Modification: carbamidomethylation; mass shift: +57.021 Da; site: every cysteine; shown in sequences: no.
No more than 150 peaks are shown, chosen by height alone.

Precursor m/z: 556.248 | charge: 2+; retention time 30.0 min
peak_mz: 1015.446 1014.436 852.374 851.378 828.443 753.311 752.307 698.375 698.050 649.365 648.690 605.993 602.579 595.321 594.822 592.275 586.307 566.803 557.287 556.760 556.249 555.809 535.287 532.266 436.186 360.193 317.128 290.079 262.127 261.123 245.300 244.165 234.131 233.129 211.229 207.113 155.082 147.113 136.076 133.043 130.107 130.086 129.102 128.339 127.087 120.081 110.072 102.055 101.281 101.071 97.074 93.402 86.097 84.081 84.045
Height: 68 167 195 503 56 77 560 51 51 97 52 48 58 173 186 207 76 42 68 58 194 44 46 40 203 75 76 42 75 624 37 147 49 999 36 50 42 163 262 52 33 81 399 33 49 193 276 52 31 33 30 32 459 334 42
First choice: PYVCGVCEK
How sure: 0.95
Mods: only the fixed ones
Molecular formula: C47H74N12O15S2
Theoretical neutral mass: 1110.4838 Da
Intensity explained: 68%
Organism: Homo sapiens
Order not fixed by the main ion series: G5-V6, C7-E8
Interpreted peaks: 84.045 = imm(E-18); 84.081 = imm(K-17); 102.055 = imm(E); 129.102 = y1-18; 130.086 = y1-17; 130.107 = y1-18 13C; 133.043 = imm(C(cam)); 136.076 = imm(Y); 147.113 = y1; 233.129 = a2; 234.131 = a2 13C; 261.123 = b2; 262.127 = b2 13C; 290.079 = internal CE; 317.128 = internal VCG; 360.193 = b3; 436.186 = y3; 556.249 = prec^2; 592.275 = y5; 752.307 = y6; 753.311 = y6 13C; 851.378 = y7; 852.374 = y7 13C; 1014.436 = y8; 1015.446 = y8 13C

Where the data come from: Biological source: Homo sapiens. Sample details: strain: U2OS; treatment: hydroxyurea; time: 2 h; extract: His10-SUMO-2 conjugate purification (denaturing). Enzyme used for proteolysis: trypsin. Fragmentation type: HCD.